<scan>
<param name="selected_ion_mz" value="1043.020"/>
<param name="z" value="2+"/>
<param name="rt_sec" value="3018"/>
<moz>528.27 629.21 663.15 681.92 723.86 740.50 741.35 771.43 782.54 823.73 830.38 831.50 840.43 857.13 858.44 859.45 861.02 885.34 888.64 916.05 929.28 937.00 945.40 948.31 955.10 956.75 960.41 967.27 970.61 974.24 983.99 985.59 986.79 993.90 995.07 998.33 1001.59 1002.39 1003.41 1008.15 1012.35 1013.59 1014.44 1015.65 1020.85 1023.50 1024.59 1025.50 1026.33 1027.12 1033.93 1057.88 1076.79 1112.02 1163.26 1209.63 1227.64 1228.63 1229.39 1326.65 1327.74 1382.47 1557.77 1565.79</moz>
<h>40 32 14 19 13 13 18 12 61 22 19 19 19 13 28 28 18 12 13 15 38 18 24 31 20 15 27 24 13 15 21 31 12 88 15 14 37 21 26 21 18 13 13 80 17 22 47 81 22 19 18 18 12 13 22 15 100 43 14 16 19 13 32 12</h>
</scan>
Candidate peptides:
  LVVSESGWPSGGGTAATPANAR: probable, 90%
Calculated mass: 2084.0287 Da | Observed mass: 2084.025 Da | Order not fixed by the main ion series: L1-V2, V3-E5, S6-W8, P9-G12, G13-T14, T17-R22
What each peak is: 528.27 = y5 or b5, 629.21 = y6, 771.43 = y8, 830.38 = a8, 840.43 = b8-H2O, 858.44 = b8, 929.28 = y10, 937.00 = y20++, 1014.44 = a10, 1024.59 = b10-H2O, 1033.93 = precursor-H2O++, 1209.63 = y14-H2O, 1227.64 = y14, 1228.63 = y14 iso1, 1557.77 = y17

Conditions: The protein sample was treated with trypsin for digestion. The data were collected using CID fragmentation. Fragment m/z values are accurate only to about 0.5.